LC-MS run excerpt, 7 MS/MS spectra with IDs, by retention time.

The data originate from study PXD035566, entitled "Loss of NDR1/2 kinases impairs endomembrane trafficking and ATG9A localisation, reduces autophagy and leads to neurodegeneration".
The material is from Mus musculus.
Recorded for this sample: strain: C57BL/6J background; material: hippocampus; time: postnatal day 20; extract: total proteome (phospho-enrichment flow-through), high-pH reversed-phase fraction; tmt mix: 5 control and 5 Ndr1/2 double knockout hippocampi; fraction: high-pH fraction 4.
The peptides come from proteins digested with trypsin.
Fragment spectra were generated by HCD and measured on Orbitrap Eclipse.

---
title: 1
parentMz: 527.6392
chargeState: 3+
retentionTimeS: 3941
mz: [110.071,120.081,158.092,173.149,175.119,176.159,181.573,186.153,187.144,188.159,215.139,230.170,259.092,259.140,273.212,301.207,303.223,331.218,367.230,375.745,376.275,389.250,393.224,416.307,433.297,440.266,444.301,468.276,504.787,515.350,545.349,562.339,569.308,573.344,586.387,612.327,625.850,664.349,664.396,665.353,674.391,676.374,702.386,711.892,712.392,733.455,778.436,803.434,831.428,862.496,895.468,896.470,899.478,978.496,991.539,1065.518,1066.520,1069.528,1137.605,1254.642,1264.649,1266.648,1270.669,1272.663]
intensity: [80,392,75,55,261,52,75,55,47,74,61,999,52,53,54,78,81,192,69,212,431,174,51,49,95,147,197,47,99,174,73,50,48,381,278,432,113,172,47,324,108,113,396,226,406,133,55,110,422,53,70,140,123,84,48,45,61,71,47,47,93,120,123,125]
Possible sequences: {"(+229.16)-TLEEEFARK(+229.16)": "99%"}
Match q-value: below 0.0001
Peak annotations: 376.275 y1+, 375.745 y4++, 440.266 y5++, 504.787 y6++, 1137.605 y7+, 569.308 y7++, 625.850 y8++, 331.218 b1+, 444.301 b2+, 573.344 b3+, 702.386 b4+, 831.428 b5+, 978.496 b6+, 515.350 y2-NH3+, 586.387 y3-NH3+, 733.455 y4-NH3+, 367.230 y4-NH3++, 862.496 y5-NH3+, 991.539 y6-NH3+, 303.223 a1+, 416.307 a2+, 545.349 a3+, 674.391 a4+, 803.434 a5+, 259.092 int(EE), 120.081 immonium F, 230.170 tag ion

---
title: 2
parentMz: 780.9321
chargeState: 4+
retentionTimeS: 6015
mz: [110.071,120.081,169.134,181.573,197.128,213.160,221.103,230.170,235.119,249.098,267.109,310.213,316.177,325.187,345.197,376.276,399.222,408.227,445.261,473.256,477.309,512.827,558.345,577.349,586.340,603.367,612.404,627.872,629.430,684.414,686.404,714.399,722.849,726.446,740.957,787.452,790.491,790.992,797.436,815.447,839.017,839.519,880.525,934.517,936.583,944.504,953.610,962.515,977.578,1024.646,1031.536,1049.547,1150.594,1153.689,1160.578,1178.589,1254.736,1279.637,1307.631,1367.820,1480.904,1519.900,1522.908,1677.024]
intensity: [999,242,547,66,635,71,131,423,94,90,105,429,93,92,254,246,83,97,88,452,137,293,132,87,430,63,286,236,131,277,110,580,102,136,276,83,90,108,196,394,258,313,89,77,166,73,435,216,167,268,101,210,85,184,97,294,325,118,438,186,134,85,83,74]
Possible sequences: {"(+229.16)-DQLQTFSEEHPVLLTEAPLNPRK(+229.16)": "99%"}
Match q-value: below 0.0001
Peak annotations: 376.276 y1+, 629.430 y3+, 953.610 y6+, 477.309 y6++, 1024.646 y7+, 512.827 y7++, 1153.689 y8+, 577.349 y8++, 1254.736 y9+, 627.872 y9++, 1367.820 y10+, 684.414 y10++, 1480.904 y11+, 740.957 y11++, 790.491 y12++, 1677.024 y13+, 839.017 y13++, 345.197 b1+, 473.256 b2+, 586.340 b3+, 714.399 b4+, 815.447 b5+, 962.515 b6+, 1049.547 b7+, 1178.589 b8+, 1307.631 b9+, 722.849 b10++, 612.404 y3-NH3+, 726.446 y4-NH3+, 936.583 y6-NH3+, 797.436 b5-H2O+, 944.504 b6-H2O+, 1031.536 b7-H2O+, 1160.578 b8-H2O+, 445.261 a2+, 558.345 a3+, 686.404 a4+, 787.452 a5+, 934.517 a6+, 1150.594 a8+, 1279.637 a9+, 169.134 int(PV-CO), 197.128 int(PV), 213.160 int(VL), 235.119 int(HP), 249.098 int(EH-H2O), 267.109 int(EH), 310.213 int(PVL), 325.187 int(PLN), 110.071 immonium H, 120.081 immonium F, 230.170 tag ion, 790.992 y12++ isotope, 839.519 y13++ isotope

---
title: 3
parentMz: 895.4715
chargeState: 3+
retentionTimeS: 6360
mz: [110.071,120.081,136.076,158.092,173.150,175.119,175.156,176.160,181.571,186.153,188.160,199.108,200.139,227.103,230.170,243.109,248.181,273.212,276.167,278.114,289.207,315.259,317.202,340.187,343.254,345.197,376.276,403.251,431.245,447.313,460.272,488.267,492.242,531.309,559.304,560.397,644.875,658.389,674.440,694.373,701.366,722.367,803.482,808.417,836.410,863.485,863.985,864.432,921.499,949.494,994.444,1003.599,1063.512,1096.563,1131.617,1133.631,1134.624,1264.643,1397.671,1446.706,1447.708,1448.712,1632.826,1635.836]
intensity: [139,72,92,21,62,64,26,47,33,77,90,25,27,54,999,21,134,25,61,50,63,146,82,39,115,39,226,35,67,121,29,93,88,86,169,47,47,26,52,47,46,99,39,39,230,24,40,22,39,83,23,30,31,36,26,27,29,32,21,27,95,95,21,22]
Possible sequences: {"(+229.16)-SNGAYNIFANDRESIENLAK(+229.16)": "99%"}
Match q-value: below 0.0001
Peak annotations: 376.276 y1+, 447.313 y2+, 560.397 y3+, 674.440 y4+, 803.482 y5+, 1003.599 y7+, 644.875 y9++, 317.202 b1+, 431.245 b2+, 488.267 b3+, 559.304 b4+, 722.367 b5+, 836.410 b6+, 949.494 b7+, 1096.563 b8+, 289.207 a1+, 403.251 a2+, 460.272 a3+, 531.309 a4+, 694.373 a5+, 808.417 a6+, 921.499 a7+, 243.109 int(NGA), 120.081 immonium F, 136.076 immonium Y, 230.170 tag ion

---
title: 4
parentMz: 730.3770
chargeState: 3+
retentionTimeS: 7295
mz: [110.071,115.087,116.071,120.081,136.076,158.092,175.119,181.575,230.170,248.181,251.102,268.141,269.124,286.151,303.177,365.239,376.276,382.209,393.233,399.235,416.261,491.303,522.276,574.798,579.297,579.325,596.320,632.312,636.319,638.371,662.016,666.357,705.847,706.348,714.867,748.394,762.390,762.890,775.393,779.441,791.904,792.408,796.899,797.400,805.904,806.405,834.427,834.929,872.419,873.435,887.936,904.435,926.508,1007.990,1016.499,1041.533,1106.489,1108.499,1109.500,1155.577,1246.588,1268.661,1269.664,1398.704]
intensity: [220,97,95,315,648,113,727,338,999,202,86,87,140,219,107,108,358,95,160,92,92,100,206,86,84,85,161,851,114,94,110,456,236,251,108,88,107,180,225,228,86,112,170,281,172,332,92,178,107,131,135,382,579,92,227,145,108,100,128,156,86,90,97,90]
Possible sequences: {"(+229.16)-YEGGRELNDFISYLQR": "99%"}
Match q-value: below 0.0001
Peak annotations: 175.119 y1+, 303.177 y2+, 416.261 y3+, 579.325 y4+, 666.357 y5+, 779.441 y6+, 926.508 y7+, 1041.533 y8+, 1155.577 y9+, 1268.661 y10+, 834.427 y14++, 393.233 b1+, 522.276 b2+, 579.297 b3+, 636.319 b4+, 574.798 b8++, 632.312 b9++, 705.847 b10++, 762.390 b11++, 805.904 b12++, 158.092 y1-NH3+, 286.151 y2-NH3+, 399.235 y3-NH3+, 775.393 b5-NH3+, 904.435 b6-NH3+, 1246.588 b9-NH3+, 796.899 b12-H2O++, 365.239 a1+, 251.102 int(SY), 120.081 immonium F, 136.076 immonium Y, 230.170 tag ion, 706.348 b10++ isotope, 762.890 b11++ isotope, 797.400 b12-H2O++ isotope, 806.405 b12++ isotope, 834.929 y14++ isotope, 1269.664 y10+ isotope

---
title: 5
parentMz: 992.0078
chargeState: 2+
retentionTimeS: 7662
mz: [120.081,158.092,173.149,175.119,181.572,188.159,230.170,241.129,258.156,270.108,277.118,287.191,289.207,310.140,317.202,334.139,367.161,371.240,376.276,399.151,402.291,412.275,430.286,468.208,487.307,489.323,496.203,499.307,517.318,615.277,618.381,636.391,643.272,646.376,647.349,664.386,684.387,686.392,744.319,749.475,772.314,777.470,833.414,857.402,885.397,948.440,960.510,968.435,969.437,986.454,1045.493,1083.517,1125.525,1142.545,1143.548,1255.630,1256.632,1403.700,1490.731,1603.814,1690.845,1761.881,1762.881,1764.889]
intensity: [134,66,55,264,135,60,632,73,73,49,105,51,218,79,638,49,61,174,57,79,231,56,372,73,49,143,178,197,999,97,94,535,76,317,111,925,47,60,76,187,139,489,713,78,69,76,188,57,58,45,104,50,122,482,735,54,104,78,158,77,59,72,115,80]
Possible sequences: {"(+229.16)-SISFIPPDGEFELM(+15.99)R": "90%"}
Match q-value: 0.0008
Peak annotations: 175.119 y1+, 317.202 b1+, 430.286 b2+, 517.318 b3+, 664.386 b4+, 777.470 b5+, 158.092 y1-NH3+, 258.156 y2-CH4SO+, 371.240 y3-CH4SO+, 647.349 y5-CH4SO+, 833.414 y7-CH4SO+, 948.440 y8-CH4SO+, 1045.493 y9-CH4SO+, 1142.545 y10-CH4SO+, 1255.630 y11-CH4SO+, 412.275 b2-H2O+, 499.307 b3-H2O+, 646.376 b4-H2O+, 289.207 a1+, 402.291 a2+, 489.323 a3+, 636.391 a4+, 749.475 a5+, 270.108 int(PDG), 277.118 int(EF), 310.140 int(PPD), 334.139 int(GEF), 367.161 int(PPDG), 399.151 int(PDGE), 496.203 int(PPDGE), 643.272 int(PPDGEF), 120.081 immonium F, 230.170 tag ion

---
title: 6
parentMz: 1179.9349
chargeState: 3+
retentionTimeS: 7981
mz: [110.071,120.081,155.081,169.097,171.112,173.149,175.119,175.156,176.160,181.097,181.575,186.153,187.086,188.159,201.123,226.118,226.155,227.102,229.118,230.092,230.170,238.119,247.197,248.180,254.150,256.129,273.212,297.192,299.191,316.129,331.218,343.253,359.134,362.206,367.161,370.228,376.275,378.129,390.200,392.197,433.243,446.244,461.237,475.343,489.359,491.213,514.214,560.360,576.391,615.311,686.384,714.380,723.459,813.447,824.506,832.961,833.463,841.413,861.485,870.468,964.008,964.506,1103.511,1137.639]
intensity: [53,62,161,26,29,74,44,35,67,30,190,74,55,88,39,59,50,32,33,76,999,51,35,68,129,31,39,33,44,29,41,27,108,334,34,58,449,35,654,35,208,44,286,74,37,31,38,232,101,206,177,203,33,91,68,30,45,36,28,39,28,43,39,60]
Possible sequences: {"(+229.16)-C(+57.02)APGVVGPTEADIDFDIIRNDNDTFTVK(+229.16)": "90%"}
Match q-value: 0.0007
Peak annotations: 376.275 y1+, 475.343 y2+, 576.391 y3+, 723.459 y4+, 824.506 y5+, 832.961 y12++, 964.008 y14++, 390.200 b1+, 461.237 b2+, 615.311 b4+, 714.380 b5+, 813.447 b6+, 870.468 b7+, 362.206 a1+, 433.243 a2+, 686.384 a5+, 155.081 int(PG), 169.097 int(AP), 201.123 int(TV), 226.118 int(APG), 229.118 int(DI), 238.119 int(GPT-H2O), 254.150 int(PGV), 256.129 int(GPT), 378.129 int(DFD), 491.213 int(DIDF), 514.214 int(PTEAD), 120.081 immonium F, 230.170 tag ion, 833.463 y12++ isotope, 964.506 y14++ isotope

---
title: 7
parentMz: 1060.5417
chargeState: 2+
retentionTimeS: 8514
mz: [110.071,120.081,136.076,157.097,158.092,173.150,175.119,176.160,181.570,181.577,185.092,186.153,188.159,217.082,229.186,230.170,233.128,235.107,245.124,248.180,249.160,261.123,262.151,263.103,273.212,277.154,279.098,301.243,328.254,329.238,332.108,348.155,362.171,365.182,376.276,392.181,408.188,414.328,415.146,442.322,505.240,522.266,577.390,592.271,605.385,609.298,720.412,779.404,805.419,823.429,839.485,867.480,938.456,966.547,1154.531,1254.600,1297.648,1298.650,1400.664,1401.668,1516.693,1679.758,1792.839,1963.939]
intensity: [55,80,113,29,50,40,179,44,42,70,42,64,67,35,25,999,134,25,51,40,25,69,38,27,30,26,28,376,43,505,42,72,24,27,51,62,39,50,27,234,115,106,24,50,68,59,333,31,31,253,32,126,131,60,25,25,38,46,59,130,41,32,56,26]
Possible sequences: {"(+229.16)-VLYDFVTDDTISPYSR": "99%"}
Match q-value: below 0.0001
Peak annotations: 175.119 y1+, 262.151 y2+, 522.266 y4+, 609.298 y5+, 823.429 y7+, 938.456 y8+, 1154.531 y10+, 1400.664 y12+, 329.238 b1+, 442.322 b2+, 605.385 b3+, 720.412 b4+, 867.480 b5+, 966.547 b6+, 1297.648 b9+, 158.092 y1-NH3+, 245.124 y2-NH3+, 408.188 y3-NH3+, 505.240 y4-NH3+, 592.271 y5-NH3+, 805.419 y7-H2O+, 301.243 a1+, 414.328 a2+, 577.390 a3+, 839.485 a5+, 157.097 int(SP-CO), 185.092 int(SP), 217.082 int(TD), 233.128 int(PY-CO), 235.107 int(DF-CO), 249.160 int(LY-CO), 261.123 int(PY), 263.103 int(DF), 277.154 int(LY), 279.098 int(YD), 332.108 int(TDD), 348.155 int(SPY), 362.171 int(DFV), 392.181 int(LYD), 120.081 immonium F, 136.076 immonium Y, 230.170 tag ion, 1298.650 b9+ isotope